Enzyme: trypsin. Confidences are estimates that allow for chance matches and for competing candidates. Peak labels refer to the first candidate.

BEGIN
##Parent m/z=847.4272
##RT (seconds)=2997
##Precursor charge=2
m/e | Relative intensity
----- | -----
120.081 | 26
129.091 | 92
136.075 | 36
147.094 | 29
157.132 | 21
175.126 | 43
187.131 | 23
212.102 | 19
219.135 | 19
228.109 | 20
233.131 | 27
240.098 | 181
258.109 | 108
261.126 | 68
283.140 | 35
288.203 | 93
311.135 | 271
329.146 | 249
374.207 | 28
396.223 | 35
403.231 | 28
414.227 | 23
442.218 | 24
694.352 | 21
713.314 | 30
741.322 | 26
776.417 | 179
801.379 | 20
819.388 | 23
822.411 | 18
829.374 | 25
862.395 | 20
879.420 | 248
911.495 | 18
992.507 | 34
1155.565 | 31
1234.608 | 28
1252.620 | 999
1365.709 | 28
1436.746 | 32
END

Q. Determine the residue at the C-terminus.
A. That is arginine (R).

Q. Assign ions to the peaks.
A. 288.203 [y2] | 403.231 [y3] | 879.420 [y7] | 992.507 [y8] | 1155.565 [y9] | 1252.620 [y10] | 1365.709 [y11] | 1436.746 [y12] | 258.109 [b2] | 329.146 [b3] | 862.395 [y7-NH3] | 1234.608 [y10-H2O] | 240.098 [b2-H2O] | 311.135 [b3-H2O] | 233.131 [internal PY-CO] | 261.126 [internal PY] | 374.207 [internal IPY] | 136.075 [immonium Y]

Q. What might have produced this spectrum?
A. EQAIPYIPTYDDLR (99%)

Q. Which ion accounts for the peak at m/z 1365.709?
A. The identity of the m/z 1365.709 peak is y11: the last 11 residues (IPYIPTYDDLR), charge 1+.

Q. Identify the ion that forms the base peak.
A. m/z 1252.620 = y10; the last 10 residues (PYIPTYDDLR), charge 1+.